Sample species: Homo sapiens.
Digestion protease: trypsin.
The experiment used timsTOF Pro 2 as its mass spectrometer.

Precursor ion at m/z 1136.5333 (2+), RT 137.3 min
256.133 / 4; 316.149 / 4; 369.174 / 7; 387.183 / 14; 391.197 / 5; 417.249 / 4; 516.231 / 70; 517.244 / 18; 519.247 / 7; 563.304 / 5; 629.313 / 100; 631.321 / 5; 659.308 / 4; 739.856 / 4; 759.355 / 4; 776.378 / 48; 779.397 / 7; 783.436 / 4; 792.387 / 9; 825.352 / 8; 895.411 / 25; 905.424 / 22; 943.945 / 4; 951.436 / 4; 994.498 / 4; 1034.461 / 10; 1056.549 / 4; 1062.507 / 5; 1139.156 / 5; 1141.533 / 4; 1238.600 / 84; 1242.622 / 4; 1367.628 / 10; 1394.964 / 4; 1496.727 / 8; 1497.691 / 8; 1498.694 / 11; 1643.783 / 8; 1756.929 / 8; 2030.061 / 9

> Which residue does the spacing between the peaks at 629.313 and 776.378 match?
Gap 147.065: phenylalanine (F), residue mass 147.068.

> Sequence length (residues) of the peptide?
Its length is 19 residues.

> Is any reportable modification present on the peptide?
Yes, report acetylation on the N-terminus.

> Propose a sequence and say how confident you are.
{"[Acetyl]-ATTAELFEEPFVADEYIER": "99%"}

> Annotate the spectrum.
417.249 (y(3)), 895.411 (y(7)), 994.498 (y(8)), 1141.533 (y(9)), 1238.600 (y(10)), 1367.628 (y(11)), 1643.783 (y(13)), 316.149 (b(3)), 387.183 (b(4)), 516.231 (b(5)), 629.313 (b(6)), 776.378 (b(7)), 905.424 (b(8)), 1034.461 (b(9)), 739.856 (y(12)-H2O++), 369.174 (b(4)-H2O)

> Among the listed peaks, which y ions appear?
y3, y7, y8, y9, y10, y11 and y13.